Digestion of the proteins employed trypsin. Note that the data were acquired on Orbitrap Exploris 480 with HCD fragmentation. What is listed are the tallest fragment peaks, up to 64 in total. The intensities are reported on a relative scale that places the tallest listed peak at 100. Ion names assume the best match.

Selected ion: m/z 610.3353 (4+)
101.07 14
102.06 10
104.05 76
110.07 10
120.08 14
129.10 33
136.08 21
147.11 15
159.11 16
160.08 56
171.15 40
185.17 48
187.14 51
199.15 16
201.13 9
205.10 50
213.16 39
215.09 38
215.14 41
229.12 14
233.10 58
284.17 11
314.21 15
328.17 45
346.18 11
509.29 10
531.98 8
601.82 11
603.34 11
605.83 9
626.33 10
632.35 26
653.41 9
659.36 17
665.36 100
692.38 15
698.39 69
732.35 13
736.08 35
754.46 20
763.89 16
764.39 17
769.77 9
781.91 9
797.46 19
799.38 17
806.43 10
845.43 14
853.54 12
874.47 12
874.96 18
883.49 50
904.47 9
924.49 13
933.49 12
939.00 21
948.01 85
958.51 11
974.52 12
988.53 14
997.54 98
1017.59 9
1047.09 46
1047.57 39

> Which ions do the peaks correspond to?
147.11 = y1; 284.17 = y2; 653.41 = y5; 754.46 = y6; 853.54 = y7; 797.46 = y13²⁺; 531.98 = y13³⁺; 883.49 = y15²⁺; 948.01 = y16²⁺; 632.35 = y16³⁺; 997.54 = y17²⁺; 665.36 = y17³⁺; 1047.09 = y18²⁺; 698.39 = y18³⁺; 736.08 = y19³⁺; 769.77 = y20³⁺; 233.10 = b2; 346.18 = b3; 129.10 = y1-H2O; 874.47 = y15-H2O²⁺; 874.96 = y15-NH3²⁺; 939.00 = y16-H2O²⁺; 988.53 = y17-H2O²⁺; 215.09 = b2-H2O; 328.17 = b3-H2O; 205.10 = a2; 605.83 = p-H2O⁴⁺; 171.15 = internal VV-CO; 185.17 = internal IV-CO; 187.14 = internal TI-CO; 199.15 = internal VV; 201.13 = internal VT; 213.16 = internal IV; 215.14 = internal TI; 229.12 = internal VE; 314.21 = internal TIV; 101.07 = immonium Q; 102.06 = immonium E; 104.05 = immonium M; 110.07 = immonium H

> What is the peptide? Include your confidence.
MTIVVEGDDRVLEQVTKQLHK
Probability correct: 0.99

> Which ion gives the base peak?
m/z 665.36 is y17³⁺: the last 17 residues (VEGDDRVLEQVTKQLHK), charge 3+.

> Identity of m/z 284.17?
The peak at m/z 284.17 is assigned to y2, which represents the last 2 residues (HK), charge 1+.

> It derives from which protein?
Acetolactate synthase small subunit (SAMN02745219_01103, A0A1M6E5A2, Desulfofundulus thermosubterraneus), residues 46 to 66 (shared; other genes: 1).